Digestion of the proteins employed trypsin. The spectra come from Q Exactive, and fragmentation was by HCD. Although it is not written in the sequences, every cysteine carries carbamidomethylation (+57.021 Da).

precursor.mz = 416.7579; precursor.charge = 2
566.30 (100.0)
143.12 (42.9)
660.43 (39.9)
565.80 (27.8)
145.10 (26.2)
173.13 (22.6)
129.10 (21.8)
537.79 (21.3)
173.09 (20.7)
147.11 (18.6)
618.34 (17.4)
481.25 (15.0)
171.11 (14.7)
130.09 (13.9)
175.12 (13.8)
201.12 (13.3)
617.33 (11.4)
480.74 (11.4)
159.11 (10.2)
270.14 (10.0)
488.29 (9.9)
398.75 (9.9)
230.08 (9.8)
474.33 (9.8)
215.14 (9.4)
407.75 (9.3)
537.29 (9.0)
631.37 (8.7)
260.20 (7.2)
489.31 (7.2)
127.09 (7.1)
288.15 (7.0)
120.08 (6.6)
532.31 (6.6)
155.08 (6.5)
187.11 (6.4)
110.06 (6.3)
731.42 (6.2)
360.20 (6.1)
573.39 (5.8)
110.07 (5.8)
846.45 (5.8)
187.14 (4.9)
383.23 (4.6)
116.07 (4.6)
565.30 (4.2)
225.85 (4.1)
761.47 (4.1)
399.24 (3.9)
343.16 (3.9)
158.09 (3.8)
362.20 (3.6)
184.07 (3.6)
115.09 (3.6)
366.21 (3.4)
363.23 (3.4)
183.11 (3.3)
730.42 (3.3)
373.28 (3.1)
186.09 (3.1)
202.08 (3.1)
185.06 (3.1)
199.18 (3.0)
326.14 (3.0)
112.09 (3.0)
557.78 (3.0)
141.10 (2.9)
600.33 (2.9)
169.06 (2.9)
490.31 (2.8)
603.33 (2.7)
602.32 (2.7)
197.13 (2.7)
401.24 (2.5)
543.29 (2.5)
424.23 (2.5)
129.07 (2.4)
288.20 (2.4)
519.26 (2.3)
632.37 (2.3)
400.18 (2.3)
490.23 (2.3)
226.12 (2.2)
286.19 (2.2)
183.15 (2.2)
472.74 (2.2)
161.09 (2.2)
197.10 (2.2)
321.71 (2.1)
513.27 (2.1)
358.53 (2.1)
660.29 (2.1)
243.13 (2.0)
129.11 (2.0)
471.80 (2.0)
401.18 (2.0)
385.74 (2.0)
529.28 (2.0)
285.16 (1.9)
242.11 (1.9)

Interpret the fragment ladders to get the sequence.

Taking the precursor at m/z 416.7579 with its charge of 2+, we get a neutral mass of 831.501 Da.

y series, reading in from the C-terminus, initial value water plus a proton (19.018):
y1 147.11: +128.09 = K
y2 260.20: +113.09 = L/I
y3 373.28: +113.08 = L/I
y4 474.33: +101.05 = T
y5 573.39: +99.06 = V
y6 660.43: +87.04 = S
y7 761.47: +101.04 = T
End of the y ladder to MH+: 71.04 = A

The peptide comes out as ATSVTLLK, calculated mass 831.507 Da. Telling L from I takes more than these masses.

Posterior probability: 99%
Fragment ions:
y1	147.11
y2	260.20
y3	373.28
y4	474.33
y5	573.39
y6	660.43
y7	761.47
b2	173.09
y1-H2O	129.10
y1-NH3	130.09
y6-H2O++	321.71
b2-H2O	155.08
b3-H2O	242.11
a2	145.10
p-H2O++	407.75
internal TSV-H2O	270.14
internal TSV	288.15
internal SVTL	401.24